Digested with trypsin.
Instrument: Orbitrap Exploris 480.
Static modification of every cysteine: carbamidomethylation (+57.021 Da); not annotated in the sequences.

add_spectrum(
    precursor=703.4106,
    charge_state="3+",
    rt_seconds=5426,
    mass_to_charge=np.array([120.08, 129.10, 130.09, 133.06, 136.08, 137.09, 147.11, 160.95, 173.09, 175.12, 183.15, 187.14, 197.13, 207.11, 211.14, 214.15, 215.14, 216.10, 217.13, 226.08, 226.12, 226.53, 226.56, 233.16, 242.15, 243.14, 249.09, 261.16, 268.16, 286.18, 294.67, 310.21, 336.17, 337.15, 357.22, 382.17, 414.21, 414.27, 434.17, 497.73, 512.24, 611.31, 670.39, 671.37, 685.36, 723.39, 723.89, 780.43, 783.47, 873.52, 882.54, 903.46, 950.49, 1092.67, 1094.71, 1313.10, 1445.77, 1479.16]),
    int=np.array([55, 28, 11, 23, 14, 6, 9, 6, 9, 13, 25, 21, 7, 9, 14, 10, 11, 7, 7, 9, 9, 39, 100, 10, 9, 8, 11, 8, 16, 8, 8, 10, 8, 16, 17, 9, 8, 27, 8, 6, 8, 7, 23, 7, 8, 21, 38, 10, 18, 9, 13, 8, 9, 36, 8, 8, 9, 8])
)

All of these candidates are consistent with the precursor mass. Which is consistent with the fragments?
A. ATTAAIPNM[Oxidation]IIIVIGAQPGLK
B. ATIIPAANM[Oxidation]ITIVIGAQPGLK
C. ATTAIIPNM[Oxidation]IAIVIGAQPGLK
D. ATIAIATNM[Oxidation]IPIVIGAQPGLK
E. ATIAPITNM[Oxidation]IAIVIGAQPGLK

D, peptide ATIAIATNM[Oxidation]IPIVIGAQPGLK.

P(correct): 99%
Peak labels:
y1 147.11
y4 414.27
y7 670.39
y8 783.47
y9 882.54
y11 1092.67
b2 173.09
b3 286.18
b4 357.22
b9 903.46
y1-18 129.10
y1-17 130.09
b3-18 268.16
IGA internal 242.15
PIV internal 310.21
ATNM[Oxidation] internal 434.17